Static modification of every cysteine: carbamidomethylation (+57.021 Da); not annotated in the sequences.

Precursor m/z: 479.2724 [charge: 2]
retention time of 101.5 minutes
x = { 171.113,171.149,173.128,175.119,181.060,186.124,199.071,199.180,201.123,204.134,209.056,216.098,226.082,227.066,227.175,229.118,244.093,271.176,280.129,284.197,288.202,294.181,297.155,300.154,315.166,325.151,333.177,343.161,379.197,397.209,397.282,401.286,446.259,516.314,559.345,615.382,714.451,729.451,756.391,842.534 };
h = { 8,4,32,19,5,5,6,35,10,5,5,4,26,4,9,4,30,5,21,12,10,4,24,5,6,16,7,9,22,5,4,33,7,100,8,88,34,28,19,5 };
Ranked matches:
  ENVVDLLR: confident
Modified residues: none; Error: +1.2 ppm; Share of listed intensity explained: 65%; Cleavages seen: 6 of 7; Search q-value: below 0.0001; Species: Aquifex aeolicus; Measured neutral mass: 956.530 Da
Fragment matches:
y1: 175.119
y2: 288.202
y3: 401.286
y4: 516.314
y5: 615.382
y6: 714.451
b2: 244.093
b3: 343.161
y2-NH3: 271.176
b2-H2O: 226.082
b2-NH3: 227.066
b3-H2O: 325.151
a2: 216.098
a3: 315.166
int. LL-CO: 199.180
int. DL-CO: 201.123
int. LL: 227.175
int. DL: 229.118

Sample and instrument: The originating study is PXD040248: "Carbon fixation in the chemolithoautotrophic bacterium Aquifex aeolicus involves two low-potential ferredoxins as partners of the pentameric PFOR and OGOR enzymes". The sample under study is from Aquifex aeolicus. Conditions of this sample: strain: VF5; material: cells; medium: SME mineral medium with thiosulfate under H2/CO2; time: late exponential phase; extract: total protein extract (5% SDS), S-Trap digestion. The protein sample was treated with trypsin for digestion. How were the spectra acquired? On Q Exactive, using HCD.